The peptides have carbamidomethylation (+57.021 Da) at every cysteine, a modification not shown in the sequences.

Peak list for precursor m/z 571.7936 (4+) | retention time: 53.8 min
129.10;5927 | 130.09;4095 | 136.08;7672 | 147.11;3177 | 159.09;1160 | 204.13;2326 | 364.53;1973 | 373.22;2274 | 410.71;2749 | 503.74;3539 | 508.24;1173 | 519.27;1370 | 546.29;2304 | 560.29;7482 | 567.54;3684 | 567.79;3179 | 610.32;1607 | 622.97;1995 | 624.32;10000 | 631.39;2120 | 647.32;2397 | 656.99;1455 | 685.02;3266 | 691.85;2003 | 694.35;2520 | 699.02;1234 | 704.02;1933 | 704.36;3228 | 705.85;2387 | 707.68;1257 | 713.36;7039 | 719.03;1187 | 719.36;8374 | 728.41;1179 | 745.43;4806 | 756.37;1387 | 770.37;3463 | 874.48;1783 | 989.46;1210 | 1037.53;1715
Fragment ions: 624.32 = b9++ | 136.08 = immonium Y | 560.29 = b8++ | 713.36 = b17+++ | 129.10 = y1-H2O+ | 745.43 = y7+ | 130.09 = y1-NH3+ | 567.54 = parent-NH3++++ | 503.74 = b7++ | 770.37 = b11++ | 567.79 = parent-NH3++++ isotope | 147.11 = y1+ | 410.71 = b6++ | 694.35 = b16+++ | 705.85 = b10++ | 204.13 = y2+ | 373.22 = y7++ | 631.39 = y6+ | 622.97 = b14+++ | 874.48 = y8+ | 1037.53 = y9+ | 519.27 = y9++ | 989.46 = b7-NH3+ | 728.41 = y7-NH3+ | 159.09 = immonium W
First choice: SQRRYEWIQYENGRTLGK
Certainty: very strong, 99%
Molecular formula: C100H154N32O30 | Cleavages seen: 10 of 17 | From protein: Uncharacterized protein LOC113498483 isoform X1 (LOC113498483, A0A7E5W108) | Protein positions: 363-380 | Protein's organism: Trichoplusia ni | Precursor neutral mass: 2283.145 Da

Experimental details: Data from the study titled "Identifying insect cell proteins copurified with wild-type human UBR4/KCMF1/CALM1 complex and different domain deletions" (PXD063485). The sample originates from Trichoplusia ni. Conditions of this sample: strain: High Five cells; material: purified recombinant human UBR4/KCMF1/CALM1 complex with copurified insect proteins; extract: HisTrap affinity and size-exclusion purification. Digestion of the proteins employed trypsin. Spectra were recorded on Orbitrap Exploris 480 using HCD fragmentation.